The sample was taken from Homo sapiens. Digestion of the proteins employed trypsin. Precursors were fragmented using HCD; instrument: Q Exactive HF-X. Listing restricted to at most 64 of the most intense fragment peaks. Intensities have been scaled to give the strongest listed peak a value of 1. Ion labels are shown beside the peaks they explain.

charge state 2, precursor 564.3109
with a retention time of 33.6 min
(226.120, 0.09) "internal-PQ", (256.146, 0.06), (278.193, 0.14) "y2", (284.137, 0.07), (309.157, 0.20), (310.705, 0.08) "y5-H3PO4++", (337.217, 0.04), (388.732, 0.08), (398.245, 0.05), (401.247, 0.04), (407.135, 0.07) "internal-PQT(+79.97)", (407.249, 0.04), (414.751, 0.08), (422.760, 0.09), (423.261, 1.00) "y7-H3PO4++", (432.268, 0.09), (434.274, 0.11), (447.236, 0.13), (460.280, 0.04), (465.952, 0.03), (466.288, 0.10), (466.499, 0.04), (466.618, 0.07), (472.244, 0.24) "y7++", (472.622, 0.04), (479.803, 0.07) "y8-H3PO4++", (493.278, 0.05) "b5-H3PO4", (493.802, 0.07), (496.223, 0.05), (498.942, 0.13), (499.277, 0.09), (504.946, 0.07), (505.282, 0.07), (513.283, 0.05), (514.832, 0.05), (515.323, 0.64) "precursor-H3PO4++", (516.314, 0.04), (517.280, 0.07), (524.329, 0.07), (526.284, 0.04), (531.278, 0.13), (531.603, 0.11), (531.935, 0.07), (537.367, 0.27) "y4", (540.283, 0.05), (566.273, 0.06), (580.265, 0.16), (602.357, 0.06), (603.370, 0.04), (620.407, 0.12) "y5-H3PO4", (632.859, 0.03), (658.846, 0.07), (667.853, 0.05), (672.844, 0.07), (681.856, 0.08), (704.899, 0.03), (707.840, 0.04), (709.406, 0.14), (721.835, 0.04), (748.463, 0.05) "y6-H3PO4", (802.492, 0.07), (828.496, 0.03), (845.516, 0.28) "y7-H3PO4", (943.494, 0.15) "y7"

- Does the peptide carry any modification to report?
  Yes, this peptide carries phosphorylation on T5, a heavy SILAC label on R7 and a heavy SILAC label on R9.

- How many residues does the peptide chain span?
  9 residues in total.

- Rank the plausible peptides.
  ALPQT(+79.97)PR(+6.02)PR(+6.02) (confidence 99%)

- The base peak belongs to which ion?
  Assignment for m/z 423.261: y7-H3PO4++, i.e. the last 7 residues (PQTPRPR), charge 2+ after loss of phosphoric acid.

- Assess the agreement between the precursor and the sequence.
  Expected m/z 564.3098; deviation +1.9 ppm.

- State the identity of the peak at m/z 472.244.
  m/z 472.244 corresponds to y7++, i.e. the last 7 residues (PQTPRPR), charge 2+.